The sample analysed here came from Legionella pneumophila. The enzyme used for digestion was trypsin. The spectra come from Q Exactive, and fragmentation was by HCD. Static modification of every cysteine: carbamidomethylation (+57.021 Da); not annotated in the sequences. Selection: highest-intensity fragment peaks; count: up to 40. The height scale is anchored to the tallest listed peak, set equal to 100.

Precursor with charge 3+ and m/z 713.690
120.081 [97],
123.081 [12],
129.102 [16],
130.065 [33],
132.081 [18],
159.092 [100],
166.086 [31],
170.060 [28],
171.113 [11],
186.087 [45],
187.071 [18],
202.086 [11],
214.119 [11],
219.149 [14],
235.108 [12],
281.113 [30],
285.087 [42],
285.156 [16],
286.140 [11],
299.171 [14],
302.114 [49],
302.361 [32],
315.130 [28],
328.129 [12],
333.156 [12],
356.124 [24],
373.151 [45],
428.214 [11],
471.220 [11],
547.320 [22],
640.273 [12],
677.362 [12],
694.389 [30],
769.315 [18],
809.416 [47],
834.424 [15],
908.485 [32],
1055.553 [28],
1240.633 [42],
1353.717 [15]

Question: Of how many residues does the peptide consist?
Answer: Number of residues: 19.

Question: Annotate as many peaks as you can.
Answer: {"imm(F)": 120.081, "y1-H2O": 129.102, "imm(W)": 159.092, "AV internal": 171.113, "NA internal": 186.087, "DA internal": 187.071, "VN internal": 214.119, "FS internal": 235.108, "AVN internal": 285.156, "DAV internal": 286.140, "LGQ internal": 299.171, "b2": 302.114, "NAE internal": 315.130, "GQF internal": 333.156, "b3": 373.151, "NAEL internal": 428.214, "y5": 547.320, "b6-NH3": 640.273, "y12 2+": 677.362, "y6": 694.389, "b7-NH3": 769.315, "y7": 809.416, "y15 2+": 834.424, "y8": 908.485, "y9": 1055.553, "y11": 1240.633, "y12": 1353.717}

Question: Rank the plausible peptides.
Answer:
1. WDAVNAELGQFVDFSANKK	99%

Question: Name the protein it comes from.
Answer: Lpg1974 family pore-forming outer membrane protein (O6C86_12455, A0AAP3HF95), residues 125 to 143 (shared; other genes: 13).

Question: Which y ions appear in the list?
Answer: y5, y6, y7, y8, y9, y11, y12 and y15.

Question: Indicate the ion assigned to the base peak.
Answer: The ion at m/z 159.092 is imm(W), corresponding to the immonium ion of tryptophan.